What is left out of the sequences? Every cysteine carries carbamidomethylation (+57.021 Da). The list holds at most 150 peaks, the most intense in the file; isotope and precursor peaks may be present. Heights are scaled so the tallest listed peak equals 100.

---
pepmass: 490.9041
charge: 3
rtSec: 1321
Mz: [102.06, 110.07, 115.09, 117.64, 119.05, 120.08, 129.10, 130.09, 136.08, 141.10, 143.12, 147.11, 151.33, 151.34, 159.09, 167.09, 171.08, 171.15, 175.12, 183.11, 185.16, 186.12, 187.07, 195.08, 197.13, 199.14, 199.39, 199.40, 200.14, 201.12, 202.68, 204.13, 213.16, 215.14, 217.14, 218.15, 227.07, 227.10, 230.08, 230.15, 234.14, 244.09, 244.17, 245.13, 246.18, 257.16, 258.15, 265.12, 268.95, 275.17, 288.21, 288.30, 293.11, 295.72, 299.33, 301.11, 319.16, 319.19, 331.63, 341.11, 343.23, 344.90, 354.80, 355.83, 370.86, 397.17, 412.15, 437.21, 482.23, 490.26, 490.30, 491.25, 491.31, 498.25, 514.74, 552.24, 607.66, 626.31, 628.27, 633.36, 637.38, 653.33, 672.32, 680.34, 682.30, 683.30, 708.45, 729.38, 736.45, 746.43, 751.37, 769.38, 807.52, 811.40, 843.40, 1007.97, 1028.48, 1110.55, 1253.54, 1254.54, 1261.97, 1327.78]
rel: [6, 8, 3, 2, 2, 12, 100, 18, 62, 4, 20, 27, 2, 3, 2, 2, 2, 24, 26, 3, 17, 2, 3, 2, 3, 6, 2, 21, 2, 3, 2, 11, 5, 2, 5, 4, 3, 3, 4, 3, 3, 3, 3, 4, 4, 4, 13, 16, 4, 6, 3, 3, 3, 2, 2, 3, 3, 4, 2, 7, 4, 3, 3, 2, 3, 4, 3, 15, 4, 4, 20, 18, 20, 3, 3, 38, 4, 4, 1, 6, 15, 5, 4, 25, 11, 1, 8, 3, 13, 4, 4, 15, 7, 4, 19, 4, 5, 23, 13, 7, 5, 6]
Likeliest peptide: AKQDNAYKDFDR - 99%
Mods: none | Molecular formula: C63H95N19O22 | Share of listed intensity explained: 24% | Protein: HAMP domain protein (FUT82_10815, A0A0B7GWJ1)
Explained peaks:
120.08	imm. F
136.08	imm. Y
175.12	y1+
183.11	b2-NH3+
200.14	b2+
301.11	int(DNA)
437.21	y3+
514.74	y8++
552.24	y4+
680.34	y5+
843.40	y6+
1028.48	y8+

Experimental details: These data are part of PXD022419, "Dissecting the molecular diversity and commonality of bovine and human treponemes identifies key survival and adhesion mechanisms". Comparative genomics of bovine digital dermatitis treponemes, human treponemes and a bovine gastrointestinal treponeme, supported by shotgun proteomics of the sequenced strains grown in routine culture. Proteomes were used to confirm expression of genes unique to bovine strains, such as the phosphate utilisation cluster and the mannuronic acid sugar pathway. The sample: organism: Treponema phagedenis; material: cell pellet. The digest was prepared with trypsin. Spectra were acquired on Q Exactive.